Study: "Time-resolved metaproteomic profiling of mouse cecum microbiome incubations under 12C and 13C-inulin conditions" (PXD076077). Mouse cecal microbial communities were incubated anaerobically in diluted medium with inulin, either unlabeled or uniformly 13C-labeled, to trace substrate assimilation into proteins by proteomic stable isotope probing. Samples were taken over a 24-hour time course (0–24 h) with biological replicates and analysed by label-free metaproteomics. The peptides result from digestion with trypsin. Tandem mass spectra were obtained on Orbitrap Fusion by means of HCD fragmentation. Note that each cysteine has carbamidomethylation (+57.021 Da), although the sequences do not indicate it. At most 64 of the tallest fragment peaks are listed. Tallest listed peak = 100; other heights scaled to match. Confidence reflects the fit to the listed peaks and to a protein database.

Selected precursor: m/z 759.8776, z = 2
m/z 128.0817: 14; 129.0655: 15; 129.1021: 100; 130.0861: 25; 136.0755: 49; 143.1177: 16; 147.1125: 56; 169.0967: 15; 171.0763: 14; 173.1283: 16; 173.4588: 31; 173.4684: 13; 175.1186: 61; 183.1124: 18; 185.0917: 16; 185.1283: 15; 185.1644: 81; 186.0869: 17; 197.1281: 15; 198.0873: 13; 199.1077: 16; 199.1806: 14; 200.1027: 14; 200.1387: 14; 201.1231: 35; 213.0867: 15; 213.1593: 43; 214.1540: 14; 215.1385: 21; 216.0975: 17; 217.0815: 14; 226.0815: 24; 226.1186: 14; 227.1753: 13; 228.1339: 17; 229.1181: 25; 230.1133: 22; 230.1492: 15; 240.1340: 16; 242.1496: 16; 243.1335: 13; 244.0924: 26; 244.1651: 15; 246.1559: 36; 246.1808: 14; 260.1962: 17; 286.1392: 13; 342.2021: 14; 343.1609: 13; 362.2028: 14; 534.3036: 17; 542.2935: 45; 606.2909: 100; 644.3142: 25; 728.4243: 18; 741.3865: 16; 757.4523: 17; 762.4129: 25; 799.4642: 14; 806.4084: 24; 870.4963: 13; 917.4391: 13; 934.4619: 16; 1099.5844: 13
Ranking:
1. LVENEQSLPM[Oxidation]SQK | 95%
Monoisotopic mass: 1517.7396 Da
Precursor mass error: +0.7 ppm
Matched intensity: 36%
Cleavages seen: 7 of 12
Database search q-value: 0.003
Neutral mass: 1517.741 Da
Specificity: one end was not made by the enzyme
Assigned peaks:
y1-H2O+ 129.1021
y1-NH3+ 130.0861
y1+ 147.1125
a2+ 185.1644
b2+ 213.1593
b3+ 342.2021
VEN internal 343.1609
y3+ 362.2028
y5-CH4SO+ 542.2935
y5+ 606.2909
y7+ 806.4084
y8-NH3+ 917.4391
y8+ 934.4619